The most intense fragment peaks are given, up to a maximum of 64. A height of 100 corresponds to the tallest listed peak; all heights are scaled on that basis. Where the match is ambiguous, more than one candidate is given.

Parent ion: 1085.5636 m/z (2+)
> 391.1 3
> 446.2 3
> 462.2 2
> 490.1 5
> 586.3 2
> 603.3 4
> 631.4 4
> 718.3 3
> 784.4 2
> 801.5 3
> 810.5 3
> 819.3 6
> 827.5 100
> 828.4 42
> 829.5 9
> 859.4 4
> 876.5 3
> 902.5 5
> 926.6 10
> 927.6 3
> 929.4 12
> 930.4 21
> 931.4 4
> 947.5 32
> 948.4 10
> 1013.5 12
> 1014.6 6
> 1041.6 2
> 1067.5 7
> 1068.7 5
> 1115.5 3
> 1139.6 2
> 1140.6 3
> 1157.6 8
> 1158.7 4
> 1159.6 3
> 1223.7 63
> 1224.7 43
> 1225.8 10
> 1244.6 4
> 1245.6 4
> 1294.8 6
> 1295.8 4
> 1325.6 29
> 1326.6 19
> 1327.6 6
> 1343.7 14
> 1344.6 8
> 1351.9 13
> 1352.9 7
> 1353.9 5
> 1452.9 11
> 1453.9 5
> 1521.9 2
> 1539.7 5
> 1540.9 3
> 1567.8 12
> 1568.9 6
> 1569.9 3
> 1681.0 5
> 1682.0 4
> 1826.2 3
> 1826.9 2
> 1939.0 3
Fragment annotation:
446.2  y4
631.4  y7
827.5  y9
926.6  y10
1013.5  y11
1223.7  y13
1294.8  y14
1351.9  y15
1452.9  y16
1567.8  y17
784.4  y17++
1681.0  y18
391.1  b3
490.1  b4
603.3  b5
718.3  b6
819.3  b7
876.5  b8
947.5  b9
1157.6  b11
1244.6  b12
1343.7  b13
1539.7  b15
1939.0  b20
810.5  y9-NH3
586.3  b5-NH3
801.5  b7-H2O
859.4  b8-NH3
929.4  b9-H2O
930.4  b9-NH3
1139.6  b11-H2O
1325.6  b13-H2O
1521.9  b15-H2O
462.2  a4
828.4  y9 isotope
927.6  y10 isotope
931.4  b9-NH3 isotope
948.4  b9 isotope
1014.6  y11 isotope
1158.7  b11 isotope
1224.7  y13 isotope
1245.6  b12 isotope
1295.8  y14 isotope
1326.6  b13-H2O isotope
1344.6  b13 isotope
1352.9  y15 isotope
1453.9  y16 isotope
1682.0  y18 isotope
Match: GM(+15.99)E(+57.02)VIDTGAPLSVPVGGATLGR (tentative, 45%) or (+57.02)-GM(+15.99)EVIDTGAPLSVPVGGATLGR (speculative, 25%)
Neutral mass: 2169.113 Da

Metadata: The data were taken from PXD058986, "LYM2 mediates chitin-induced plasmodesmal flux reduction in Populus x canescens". The sample is from Populus tremula x Populus alba. Protease: trypsin. Acquisition instrument: LTQ Orbitrap Velos. Fragment masses are of low resolution, good to about 0.5 m/z.